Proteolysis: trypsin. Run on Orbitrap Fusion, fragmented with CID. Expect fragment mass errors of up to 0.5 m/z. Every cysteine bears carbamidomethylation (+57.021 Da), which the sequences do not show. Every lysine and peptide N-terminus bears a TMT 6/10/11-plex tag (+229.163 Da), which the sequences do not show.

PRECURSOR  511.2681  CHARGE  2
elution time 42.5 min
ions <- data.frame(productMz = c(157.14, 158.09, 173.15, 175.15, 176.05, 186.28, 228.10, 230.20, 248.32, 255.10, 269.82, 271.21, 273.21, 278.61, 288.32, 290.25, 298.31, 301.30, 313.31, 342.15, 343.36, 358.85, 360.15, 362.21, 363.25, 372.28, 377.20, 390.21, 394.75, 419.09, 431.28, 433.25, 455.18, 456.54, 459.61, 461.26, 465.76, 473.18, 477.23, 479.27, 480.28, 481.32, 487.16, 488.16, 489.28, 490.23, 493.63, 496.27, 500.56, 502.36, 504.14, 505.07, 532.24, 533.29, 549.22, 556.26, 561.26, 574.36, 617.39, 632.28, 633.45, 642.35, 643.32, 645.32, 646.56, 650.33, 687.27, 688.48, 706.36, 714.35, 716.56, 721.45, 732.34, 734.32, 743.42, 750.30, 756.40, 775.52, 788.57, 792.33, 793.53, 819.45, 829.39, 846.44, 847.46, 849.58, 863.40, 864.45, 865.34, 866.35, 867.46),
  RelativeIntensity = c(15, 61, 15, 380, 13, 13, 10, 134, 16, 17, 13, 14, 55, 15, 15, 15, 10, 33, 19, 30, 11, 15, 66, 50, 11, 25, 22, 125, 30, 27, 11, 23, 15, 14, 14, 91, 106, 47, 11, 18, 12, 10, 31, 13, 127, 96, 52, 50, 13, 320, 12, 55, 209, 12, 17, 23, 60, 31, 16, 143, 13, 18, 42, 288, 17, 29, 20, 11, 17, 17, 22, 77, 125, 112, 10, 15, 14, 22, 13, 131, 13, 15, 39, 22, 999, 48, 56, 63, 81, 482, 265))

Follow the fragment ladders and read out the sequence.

The 2+ precursor at m/z 511.2681 corresponds to a neutral mass of 1020.522 Da.

y ions, from the C-terminus, starting at water plus a proton (19.018):
y1 175.15: +156.13 = R
y3 377.20: +202.05 = a gap that may be A + M, or D + S, or T + T (this step gives no order)
y4 490.23: +113.03 = L/I
y5 561.26: +71.03 = A
y6 632.28: +71.02 = A
Beyond the last y ion, up to the whole peptide (MH+): 389.25 = C(+57.02) with the terminal +229.16

Starting from a proton (1.007), the b series reads from the N-terminus:
b1 390.21: +389.20 = C(+57.02) with the terminal +229.16
b2 461.26: +71.05 = A
b3 532.24: +70.98 = A
b4 645.32: +113.08 = L/I
b5 732.34: +87.02 = S
b6 847.46: +115.12 = D
Gap from the last b ion to MH+ - H2O: 156.06 = R

CAALSDR matches; calculated mass 1020.523 Da. Caveat: nothing in these steps tells L from I.

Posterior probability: 99%
Peaks accounted for: 158.09 y1-NH3 | 175.15 y1 | 360.15 y3-NH3 | 362.21 a1 | 377.20 y3 | 390.21 b1 | 433.25 a2 | 461.26 b2 | 473.18 y4-NH3 | 490.23 y4 | 502.36 parent-H2O++ | 532.24 b3 | 533.29 b3 isotope | 561.26 y5 | 632.28 y6 | 633.45 y6 isotope | 645.32 b4 | 732.34 b5 | 829.39 b6-H2O | 847.46 b6